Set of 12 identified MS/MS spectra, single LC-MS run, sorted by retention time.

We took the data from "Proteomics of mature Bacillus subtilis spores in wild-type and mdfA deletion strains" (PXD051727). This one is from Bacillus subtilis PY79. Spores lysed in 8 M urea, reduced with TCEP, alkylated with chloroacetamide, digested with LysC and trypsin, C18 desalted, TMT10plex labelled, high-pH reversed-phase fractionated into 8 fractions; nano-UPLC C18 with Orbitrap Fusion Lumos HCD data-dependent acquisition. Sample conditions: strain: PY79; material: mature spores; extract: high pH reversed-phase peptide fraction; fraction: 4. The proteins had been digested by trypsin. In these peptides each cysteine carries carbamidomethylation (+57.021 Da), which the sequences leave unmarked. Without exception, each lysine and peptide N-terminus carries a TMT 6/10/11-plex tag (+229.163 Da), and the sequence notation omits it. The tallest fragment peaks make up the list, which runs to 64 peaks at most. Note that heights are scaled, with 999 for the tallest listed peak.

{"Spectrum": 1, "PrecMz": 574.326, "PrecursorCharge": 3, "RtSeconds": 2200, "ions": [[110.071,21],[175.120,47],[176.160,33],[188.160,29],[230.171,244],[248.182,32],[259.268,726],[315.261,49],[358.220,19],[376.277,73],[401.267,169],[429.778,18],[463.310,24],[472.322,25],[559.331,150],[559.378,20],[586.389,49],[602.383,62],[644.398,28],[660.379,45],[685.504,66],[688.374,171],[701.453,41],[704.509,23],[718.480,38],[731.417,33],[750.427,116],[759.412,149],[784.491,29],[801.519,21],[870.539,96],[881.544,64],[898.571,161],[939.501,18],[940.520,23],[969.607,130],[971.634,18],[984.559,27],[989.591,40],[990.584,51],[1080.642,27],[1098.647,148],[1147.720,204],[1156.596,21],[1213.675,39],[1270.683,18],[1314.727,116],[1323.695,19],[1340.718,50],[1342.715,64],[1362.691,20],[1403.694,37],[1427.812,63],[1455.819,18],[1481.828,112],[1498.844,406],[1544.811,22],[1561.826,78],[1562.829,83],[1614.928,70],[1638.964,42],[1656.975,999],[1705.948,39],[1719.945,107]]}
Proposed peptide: LTDEAPM(ox)VSKR
Est. probability: 90%
Mods: oxidation on M7
Backbone bonds with an ion: 5 of 10
Organism: Bacillus subtilis
Fragment assignments: {"230.171": "intact tag", "688.374": "b_4", "898.571": "y_6-64", "559.331": "b_3", "759.412": "b_5", "1098.647": "y_8-64", "969.607": "y_7-64", "1314.727": "y_10-64", "602.383": "y_3-17", "315.261": "a_1", "175.120": "y_1", "660.379": "a_4", "701.453": "y_4-17", "1213.675": "y_9-64", "718.480": "y_4", "731.417": "a_5", "801.519": "y_5-64", "939.501": "b_7-64"}

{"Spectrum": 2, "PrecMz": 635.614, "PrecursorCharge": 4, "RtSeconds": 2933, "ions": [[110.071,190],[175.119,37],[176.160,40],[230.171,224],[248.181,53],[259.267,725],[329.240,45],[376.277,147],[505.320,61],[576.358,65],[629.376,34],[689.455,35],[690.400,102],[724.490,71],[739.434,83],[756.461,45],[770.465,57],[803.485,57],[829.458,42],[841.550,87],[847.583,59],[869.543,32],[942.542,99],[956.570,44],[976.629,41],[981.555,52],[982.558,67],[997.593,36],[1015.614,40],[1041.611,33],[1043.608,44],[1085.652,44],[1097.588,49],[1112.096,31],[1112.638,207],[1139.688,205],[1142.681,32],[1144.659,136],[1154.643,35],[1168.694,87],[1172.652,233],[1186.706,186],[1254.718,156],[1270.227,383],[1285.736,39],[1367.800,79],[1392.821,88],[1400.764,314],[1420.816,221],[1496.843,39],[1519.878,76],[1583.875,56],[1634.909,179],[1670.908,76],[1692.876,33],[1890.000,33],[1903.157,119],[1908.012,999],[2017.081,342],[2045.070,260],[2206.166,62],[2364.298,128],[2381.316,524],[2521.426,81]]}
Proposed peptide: LREAGISSEIDYENKK
Est. probability: 99%
Mods: only the fixed ones
Backbone bonds with an ion: 10 of 15
Organism: Bacillus subtilis
Fragment assignments: {"1270.227": "prec^2", "1400.764": "b_11", "1172.652": "b_9", "230.171": "intact tag", "1139.688": "y_5", "1254.718": "y_6", "376.277": "y_1", "1144.659": "a_9", "841.550": "a_6", "739.434": "b_5-17", "1367.800": "y_7", "1670.908": "y_10", "847.583": "y_3", "1583.875": "y_9", "756.461": "b_5", "1043.608": "b_8", "956.570": "b_7", "976.629": "y_4", "1015.614": "a_8", "1285.736": "b_10", "1496.843": "y_8", "1154.643": "b_9-18", "1692.876": "b_13", "869.543": "b_6"}

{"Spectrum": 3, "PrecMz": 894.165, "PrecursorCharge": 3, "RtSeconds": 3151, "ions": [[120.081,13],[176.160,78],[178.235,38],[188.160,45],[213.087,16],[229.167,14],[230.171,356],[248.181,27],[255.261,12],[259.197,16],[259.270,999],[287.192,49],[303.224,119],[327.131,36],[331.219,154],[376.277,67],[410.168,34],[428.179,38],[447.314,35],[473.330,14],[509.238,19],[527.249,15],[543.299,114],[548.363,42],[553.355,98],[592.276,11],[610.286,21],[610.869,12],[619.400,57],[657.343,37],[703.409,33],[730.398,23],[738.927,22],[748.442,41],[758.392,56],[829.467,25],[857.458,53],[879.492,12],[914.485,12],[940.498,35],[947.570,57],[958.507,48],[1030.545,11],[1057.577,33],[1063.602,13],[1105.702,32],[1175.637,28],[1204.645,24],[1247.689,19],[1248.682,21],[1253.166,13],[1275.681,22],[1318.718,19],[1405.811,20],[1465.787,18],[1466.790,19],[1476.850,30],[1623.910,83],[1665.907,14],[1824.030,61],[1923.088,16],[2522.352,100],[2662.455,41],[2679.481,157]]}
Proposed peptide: TPDNTVTVFAGQDKEATAK
Est. probability: 99%
Mods: only the fixed ones
Backbone bonds with an ion: 16 of 18
Organism: Bacillus subtilis
Fragment assignments: {"230.171": "intact tag", "331.219": "b_1", "303.224": "a_1", "543.299": "b_3", "553.355": "y_6^2", "1623.910": "y_11", "376.277": "y_1", "1824.030": "y_13", "619.400": "y_4", "758.392": "b_5", "857.458": "b_6", "958.507": "b_7", "548.363": "y_3", "748.442": "y_5", "428.179": "internal PDNT", "657.343": "b_4", "327.131": "internal PDN", "940.498": "b_7-18", "447.314": "y_2", "703.409": "y_9^2", "1057.577": "b_8", "1105.702": "y_6", "1476.850": "y_10", "1175.637": "y_18^2", "829.467": "a_6", "1204.645": "b_9", "730.398": "a_5", "1275.681": "b_10", "738.927": "y_10^2", "1248.682": "a_10 M+1", "1405.811": "y_9", "1247.689": "a_10", "1923.088": "y_14", "527.249": "internal PDNTV", "120.081": "imm(F)", "610.869": "y_7^2"}

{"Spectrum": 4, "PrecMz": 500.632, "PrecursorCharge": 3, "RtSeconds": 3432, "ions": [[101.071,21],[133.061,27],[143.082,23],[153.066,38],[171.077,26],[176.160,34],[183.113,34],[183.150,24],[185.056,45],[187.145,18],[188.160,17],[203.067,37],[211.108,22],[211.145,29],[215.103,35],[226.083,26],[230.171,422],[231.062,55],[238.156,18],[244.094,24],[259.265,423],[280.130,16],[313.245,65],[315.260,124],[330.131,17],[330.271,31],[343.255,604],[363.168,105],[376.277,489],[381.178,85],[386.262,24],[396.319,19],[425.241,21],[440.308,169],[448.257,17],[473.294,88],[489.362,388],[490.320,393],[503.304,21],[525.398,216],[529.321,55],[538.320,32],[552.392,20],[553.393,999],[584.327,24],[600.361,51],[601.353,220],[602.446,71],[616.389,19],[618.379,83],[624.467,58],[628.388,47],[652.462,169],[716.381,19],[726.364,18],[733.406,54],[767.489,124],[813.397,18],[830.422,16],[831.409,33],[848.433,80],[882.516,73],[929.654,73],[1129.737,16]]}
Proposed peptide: LPLVDDQNK
Est. probability: 99%
Mods: only the fixed ones
Backbone bonds with an ion: 8 of 8
Organism: Bacillus subtilis
Fragment assignments: {"553.393": "b_3", "343.255": "b_1", "376.277": "y_1", "230.171": "intact tag", "490.320": "y_2", "601.353": "y_3-17", "525.398": "a_3", "440.308": "b_2", "652.462": "b_4", "315.260": "a_1", "767.489": "b_5", "473.294": "y_2-17", "618.379": "y_3", "848.433": "y_5", "882.516": "b_6", "624.467": "a_4", "231.062": "internal DD", "733.406": "y_4", "203.067": "internal DD-28", "215.103": "internal VD", "831.409": "y_5-17", "211.145": "internal PL", "183.150": "internal PL-28", "244.094": "internal DQ", "101.071": "imm(Q)", "425.241": "internal PLVD", "716.381": "y_4-17", "330.131": "internal VDD", "830.422": "y_5-18"}

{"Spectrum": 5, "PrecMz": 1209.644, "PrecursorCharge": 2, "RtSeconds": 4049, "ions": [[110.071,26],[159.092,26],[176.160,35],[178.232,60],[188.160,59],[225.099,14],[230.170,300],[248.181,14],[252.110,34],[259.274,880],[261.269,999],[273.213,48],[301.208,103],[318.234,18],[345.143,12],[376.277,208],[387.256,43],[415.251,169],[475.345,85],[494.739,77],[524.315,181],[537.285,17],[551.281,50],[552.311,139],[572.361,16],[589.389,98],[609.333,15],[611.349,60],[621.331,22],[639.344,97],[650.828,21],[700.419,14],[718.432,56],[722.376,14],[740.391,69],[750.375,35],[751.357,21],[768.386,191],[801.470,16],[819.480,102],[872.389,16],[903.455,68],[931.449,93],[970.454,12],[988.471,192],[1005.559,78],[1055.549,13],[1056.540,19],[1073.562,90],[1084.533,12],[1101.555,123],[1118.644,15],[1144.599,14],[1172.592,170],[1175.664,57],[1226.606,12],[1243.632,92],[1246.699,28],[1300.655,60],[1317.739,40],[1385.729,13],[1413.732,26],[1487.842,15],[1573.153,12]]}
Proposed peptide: ANHSEYGLAAGLWTENVK
Est. probability: 99%
Mods: only the fixed ones
Backbone bonds with an ion: 17 of 17
Organism: Bacillus subtilis
Fragment assignments: {"230.170": "intact tag", "376.277": "y_1", "988.471": "b_7", "768.386": "b_5", "524.315": "a_3", "1172.592": "b_9", "415.251": "b_2", "552.311": "b_3", "1101.555": "b_8", "301.208": "b_1", "819.480": "y_5", "589.389": "y_3", "639.344": "b_4", "931.449": "b_6", "1243.632": "b_10", "1073.562": "a_8", "475.345": "y_2", "1005.559": "y_6", "740.391": "a_5", "903.455": "a_6", "611.349": "a_4", "1300.655": "b_11", "1175.664": "y_8", "718.432": "y_4", "273.213": "a_1", "387.256": "a_2", "1317.739": "y_10", "750.375": "b_5-18", "252.110": "internal NH", "1246.699": "y_9", "159.092": "imm(W)", "110.071": "imm(H)", "1413.732": "b_12", "621.331": "b_4-18", "650.828": "b_11^2", "751.357": "b_5-17", "572.361": "y_3-17", "801.470": "y_5-18", "1487.842": "y_12", "1118.644": "y_7", "225.099": "internal HS", "700.419": "y_4-18", "1144.599": "a_9", "970.454": "b_7-18", "1226.606": "b_10-17", "345.143": "internal TEN", "1084.533": "b_8-17"}

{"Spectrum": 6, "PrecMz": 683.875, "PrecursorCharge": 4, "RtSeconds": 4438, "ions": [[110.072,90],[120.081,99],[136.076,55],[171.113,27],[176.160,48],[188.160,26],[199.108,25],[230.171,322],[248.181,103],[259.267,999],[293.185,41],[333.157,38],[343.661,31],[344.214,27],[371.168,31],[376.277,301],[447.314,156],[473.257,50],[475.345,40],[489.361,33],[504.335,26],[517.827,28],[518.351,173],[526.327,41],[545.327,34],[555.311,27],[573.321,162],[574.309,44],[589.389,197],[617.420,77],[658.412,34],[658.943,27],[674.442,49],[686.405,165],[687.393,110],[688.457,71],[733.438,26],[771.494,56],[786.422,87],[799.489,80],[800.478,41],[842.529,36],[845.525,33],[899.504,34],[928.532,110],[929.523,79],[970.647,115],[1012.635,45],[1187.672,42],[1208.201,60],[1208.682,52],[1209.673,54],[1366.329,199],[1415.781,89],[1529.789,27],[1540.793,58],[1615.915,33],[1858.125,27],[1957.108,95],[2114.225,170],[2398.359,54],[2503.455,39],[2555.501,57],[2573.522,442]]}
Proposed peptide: AGDTIIEPTSGNTGIGLAM(ox)VAAAK
Est. probability: 90%
Mods: oxidation on M19
Backbone bonds with an ion: 10 of 23
Organism: Bacillus subtilis
Fragment assignments: {"230.171": "intact tag", "376.277": "y_1", "589.389": "y_4", "518.351": "y_3", "447.314": "y_2", "687.393": "b_5", "929.523": "b_7", "688.457": "y_5", "771.494": "y_6-64", "473.257": "b_3", "1012.635": "y_9-64", "574.309": "b_4", "800.478": "b_6", "842.529": "y_7-64"}
Likely interfering peptide: NIEEKDIDKIIDLQK [z=4] - y_2 504.335, y_3 617.420, b_6 1187.672, b_8 1415.781, b_12 2114.225

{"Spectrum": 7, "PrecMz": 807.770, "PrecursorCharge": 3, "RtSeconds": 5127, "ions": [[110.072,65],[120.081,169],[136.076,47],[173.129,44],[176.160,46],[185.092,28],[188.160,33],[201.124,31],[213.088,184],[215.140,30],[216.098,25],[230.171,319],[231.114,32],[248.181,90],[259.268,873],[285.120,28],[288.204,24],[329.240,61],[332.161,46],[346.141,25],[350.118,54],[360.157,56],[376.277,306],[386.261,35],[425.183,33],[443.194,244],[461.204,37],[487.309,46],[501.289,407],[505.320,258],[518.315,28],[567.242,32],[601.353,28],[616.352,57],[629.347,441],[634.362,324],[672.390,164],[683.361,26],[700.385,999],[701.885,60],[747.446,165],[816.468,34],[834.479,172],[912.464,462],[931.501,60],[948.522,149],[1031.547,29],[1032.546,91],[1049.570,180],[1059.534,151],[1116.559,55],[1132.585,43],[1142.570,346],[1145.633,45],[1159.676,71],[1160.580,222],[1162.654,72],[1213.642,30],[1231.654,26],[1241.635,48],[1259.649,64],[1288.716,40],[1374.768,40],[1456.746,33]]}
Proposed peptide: VGDQAPDFTVLTNSLEEK
Est. probability: 99%
Mods: only the fixed ones
Backbone bonds with an ion: 16 of 17
Organism: Bacillus subtilis
Fragment assignments: {"700.385": "b_5", "912.464": "b_7", "629.347": "b_4", "501.289": "b_3", "1142.570": "b_9-18", "634.362": "y_3", "230.171": "intact tag", "376.277": "y_1", "505.320": "y_2", "1160.580": "b_9", "213.088": "internal PD", "1049.570": "y_7", "834.479": "y_5", "120.081": "imm(F)", "747.446": "y_4", "672.390": "a_5", "1059.534": "b_8", "948.522": "y_6", "1032.546": "y_7-17", "1162.654": "y_8", "1259.649": "b_10", "329.240": "b_1", "931.501": "y_6-17", "616.352": "y_3-18", "360.157": "internal PDF", "1241.635": "b_10-18", "487.309": "y_2-18", "1145.633": "y_8-17", "173.129": "internal TV-28", "1132.585": "a_9", "461.204": "internal PDFT", "386.261": "b_2", "816.468": "y_5-18", "1456.746": "b_12-17", "201.124": "internal TV", "215.140": "internal LT", "601.353": "a_4", "185.092": "internal PD-28", "683.361": "b_5-17", "1231.654": "a_10", "216.098": "internal TN"}

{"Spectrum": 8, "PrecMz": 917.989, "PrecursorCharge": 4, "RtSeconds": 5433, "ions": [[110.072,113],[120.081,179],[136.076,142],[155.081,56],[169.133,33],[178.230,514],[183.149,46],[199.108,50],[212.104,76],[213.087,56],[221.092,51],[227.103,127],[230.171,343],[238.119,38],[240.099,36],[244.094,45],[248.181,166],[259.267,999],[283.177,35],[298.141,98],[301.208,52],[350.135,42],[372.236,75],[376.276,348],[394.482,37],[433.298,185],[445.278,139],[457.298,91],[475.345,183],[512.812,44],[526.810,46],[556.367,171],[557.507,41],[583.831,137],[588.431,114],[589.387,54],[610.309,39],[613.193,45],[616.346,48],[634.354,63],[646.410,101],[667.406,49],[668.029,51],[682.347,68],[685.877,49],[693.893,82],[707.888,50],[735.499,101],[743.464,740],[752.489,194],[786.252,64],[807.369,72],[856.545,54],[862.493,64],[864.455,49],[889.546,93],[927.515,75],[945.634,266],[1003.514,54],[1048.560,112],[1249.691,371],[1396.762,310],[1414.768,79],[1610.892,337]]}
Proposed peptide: QVVPVHYNTFPVIEQDPEAFADSLPGGVGK
Est. probability: 99%
Mods: only the fixed ones
Backbone bonds with an ion: 17 of 29
Organism: Bacillus subtilis
Fragment assignments: {"743.464": "y_6", "1249.691": "b_9-18", "376.276": "y_1", "230.171": "intact tag", "1610.892": "b_12", "1396.762": "b_10-18", "752.489": "b_5", "433.298": "y_2", "120.081": "imm(F)", "556.367": "b_3", "136.076": "imm(Y)", "445.278": "b_6^2", "583.831": "b_8^2", "227.103": "internal PE", "110.072": "imm(H)", "1048.560": "b_16^2", "646.410": "y_5", "298.141": "internal PEA", "889.546": "b_6", "457.298": "b_2", "1414.768": "b_10", "212.104": "internal PGG", "372.236": "y_6^2", "682.347": "internal PVIEQD", "862.493": "b_13^2", "634.354": "b_9^2", "213.087": "internal DP", "155.081": "internal PG", "856.545": "y_7", "589.387": "y_4", "707.888": "b_10^2", "199.108": "internal PE-28", "526.810": "b_7^2", "244.094": "internal QD"}

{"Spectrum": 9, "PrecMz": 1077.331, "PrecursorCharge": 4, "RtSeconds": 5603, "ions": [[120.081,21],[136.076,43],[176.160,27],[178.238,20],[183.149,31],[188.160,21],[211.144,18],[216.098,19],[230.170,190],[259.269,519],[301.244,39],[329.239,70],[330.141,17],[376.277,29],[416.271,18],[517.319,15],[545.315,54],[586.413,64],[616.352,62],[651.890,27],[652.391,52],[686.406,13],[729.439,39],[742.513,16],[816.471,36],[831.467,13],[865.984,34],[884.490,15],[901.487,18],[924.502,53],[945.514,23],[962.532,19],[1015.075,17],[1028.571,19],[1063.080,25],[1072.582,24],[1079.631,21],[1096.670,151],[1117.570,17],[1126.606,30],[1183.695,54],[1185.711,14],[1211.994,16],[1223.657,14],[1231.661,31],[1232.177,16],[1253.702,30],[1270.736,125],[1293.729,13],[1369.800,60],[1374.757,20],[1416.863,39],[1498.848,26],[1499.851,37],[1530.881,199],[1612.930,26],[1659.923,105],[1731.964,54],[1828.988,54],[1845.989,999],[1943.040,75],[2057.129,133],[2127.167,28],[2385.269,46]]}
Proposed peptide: VSEALSEKLDEADPISQNYFLEVSSPGAERPLK
Est. probability: 99%
Mods: only the fixed ones
Backbone bonds with an ion: 23 of 32
Organism: Bacillus subtilis
Fragment assignments: {"1845.989": "b_13", "1530.881": "b_10", "230.170": "intact tag", "1096.670": "y_8", "1270.736": "y_10", "1659.923": "b_11", "1943.040": "b_14", "329.239": "b_1", "586.413": "y_3", "616.352": "b_4", "1369.800": "y_11", "545.315": "b_3", "1183.695": "y_9", "2385.269": "b_18", "136.076": "imm(Y)", "729.439": "b_5", "301.244": "a_1", "1499.851": "y_12 M+1", "816.471": "b_6", "865.984": "b_12^2", "183.149": "internal PI-28", "1253.702": "y_10-17", "376.277": "y_1", "651.890": "b_8^2", "1498.848": "y_12", "1063.080": "b_16-18^2", "945.514": "b_7", "120.081": "imm(F)", "216.098": "internal SQ", "1028.571": "b_15^2", "211.144": "internal PI", "416.271": "b_2", "330.141": "internal SQN", "742.513": "y_4", "517.319": "a_3"}

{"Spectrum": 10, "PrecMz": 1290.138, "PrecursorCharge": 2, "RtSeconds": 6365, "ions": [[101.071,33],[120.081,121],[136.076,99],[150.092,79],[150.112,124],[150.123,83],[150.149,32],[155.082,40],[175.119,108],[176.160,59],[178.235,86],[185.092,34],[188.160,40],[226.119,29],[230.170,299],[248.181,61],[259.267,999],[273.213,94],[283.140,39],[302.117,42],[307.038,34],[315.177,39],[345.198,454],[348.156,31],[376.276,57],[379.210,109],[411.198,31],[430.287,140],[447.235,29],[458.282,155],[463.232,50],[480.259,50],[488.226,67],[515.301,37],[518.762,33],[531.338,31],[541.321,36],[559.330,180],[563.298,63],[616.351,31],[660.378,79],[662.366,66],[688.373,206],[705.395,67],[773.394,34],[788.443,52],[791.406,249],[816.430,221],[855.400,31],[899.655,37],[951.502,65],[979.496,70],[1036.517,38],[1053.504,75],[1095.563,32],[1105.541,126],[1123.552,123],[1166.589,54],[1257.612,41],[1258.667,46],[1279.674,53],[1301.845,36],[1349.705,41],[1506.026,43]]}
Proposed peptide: DITEQYGSLLIFDEVM(ox)TGFR
Est. probability: 90%
Mods: oxidation on M16
Backbone bonds with an ion: 12 of 19
Organism: Bacillus subtilis
Fragment assignments: {"345.198": "b_1", "230.170": "intact tag", "791.406": "y_7-64", "816.430": "b_5", "688.373": "b_4", "559.330": "b_3", "458.282": "b_2", "430.287": "a_2", "1105.541": "b_8-18", "1123.552": "b_8", "120.081": "imm(F)", "379.210": "y_3", "175.119": "y_1", "136.076": "imm(Y)", "660.378": "a_4", "1053.504": "y_9-64", "979.496": "b_6", "662.366": "y_6-64", "951.502": "a_6", "563.298": "y_5-64", "1166.589": "y_10-64", "1279.674": "y_11-64", "463.232": "y_4-17", "480.259": "y_4", "1036.517": "b_7", "541.321": "b_3-18", "101.071": "imm(Q)", "531.338": "a_3", "855.400": "y_7"}

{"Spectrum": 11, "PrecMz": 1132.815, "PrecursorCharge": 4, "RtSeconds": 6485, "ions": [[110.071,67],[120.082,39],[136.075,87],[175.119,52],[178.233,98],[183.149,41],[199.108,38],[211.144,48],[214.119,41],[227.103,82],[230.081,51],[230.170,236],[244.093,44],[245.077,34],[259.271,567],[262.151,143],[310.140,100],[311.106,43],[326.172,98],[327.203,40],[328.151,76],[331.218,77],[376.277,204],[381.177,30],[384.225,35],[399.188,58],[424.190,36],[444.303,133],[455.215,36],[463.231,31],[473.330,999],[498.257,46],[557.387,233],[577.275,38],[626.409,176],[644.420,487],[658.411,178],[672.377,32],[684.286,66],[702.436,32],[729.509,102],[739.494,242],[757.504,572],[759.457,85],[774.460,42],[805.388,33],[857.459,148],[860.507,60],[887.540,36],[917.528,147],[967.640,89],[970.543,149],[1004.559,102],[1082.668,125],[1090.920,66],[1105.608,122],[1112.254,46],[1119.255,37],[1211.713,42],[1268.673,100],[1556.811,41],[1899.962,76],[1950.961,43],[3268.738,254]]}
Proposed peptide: TILSLPLDENDEGNPETAVTAENLAYM(ox)IYTSGTTGQPK
Est. probability: 90%
Mods: oxidation on M27
Backbone bonds with an ion: 17 of 37
Organism: Bacillus subtilis
Fragment assignments: {"473.330": "y_2", "757.504": "b_5", "644.420": "b_4", "739.494": "b_5-18", "230.170": "intact tag", "557.387": "b_3", "376.277": "y_1", "658.411": "y_4", "626.409": "b_4-18", "917.528": "y_7", "444.303": "b_2", "1082.668": "b_8", "1105.608": "y_9", "1004.559": "y_8", "729.509": "a_5", "310.140": "internal PET-18", "1268.673": "y_10", "326.172": "internal PLD", "967.640": "b_7", "136.075": "imm(Y)", "759.457": "y_5", "227.103": "internal PE", "331.218": "b_1", "328.151": "internal PET", "684.286": "internal PLDEND", "860.507": "y_6", "399.188": "internal PETA", "211.144": "internal LP", "498.257": "internal PETAV", "244.093": "internal EN", "311.106": "internal YM(ox)", "1211.713": "b_9", "183.149": "internal LP-28", "199.108": "internal PE-28", "424.190": "internal YM(ox)I", "455.215": "internal PLDE", "245.077": "internal DE"}

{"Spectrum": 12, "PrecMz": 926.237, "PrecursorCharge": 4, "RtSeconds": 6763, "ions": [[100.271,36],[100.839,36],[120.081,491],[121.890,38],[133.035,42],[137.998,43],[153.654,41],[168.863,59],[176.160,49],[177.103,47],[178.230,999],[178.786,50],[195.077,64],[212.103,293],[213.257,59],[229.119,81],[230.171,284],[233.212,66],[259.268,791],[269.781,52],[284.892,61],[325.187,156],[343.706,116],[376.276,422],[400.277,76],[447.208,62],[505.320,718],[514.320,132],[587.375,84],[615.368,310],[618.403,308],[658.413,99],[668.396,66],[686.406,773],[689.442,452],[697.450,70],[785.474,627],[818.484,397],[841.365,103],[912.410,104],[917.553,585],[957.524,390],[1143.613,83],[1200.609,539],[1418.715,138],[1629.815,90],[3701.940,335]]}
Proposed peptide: GLNTAVGDEGGFAPNLGSNEEALQTIVEAIEK
Est. probability: 90%
Mods: only the fixed ones
Backbone bonds with an ion: 15 of 31
Organism: Bacillus subtilis
Fragment assignments: {"686.406": "b_5", "505.320": "y_2", "785.474": "b_6", "917.553": "y_6", "1200.609": "b_11", "120.081": "imm(F)", "689.442": "y_4", "376.276": "y_1", "818.484": "y_5", "957.524": "b_8", "3701.940": "prec", "615.368": "b_4", "618.403": "y_3", "212.103": "internal PN", "230.171": "intact tag", "325.187": "internal PNL", "1418.715": "b_13", "514.320": "b_3", "658.413": "a_5", "1629.815": "b_15", "587.375": "a_4", "229.119": "internal VE", "400.277": "b_2", "668.396": "b_5-18"}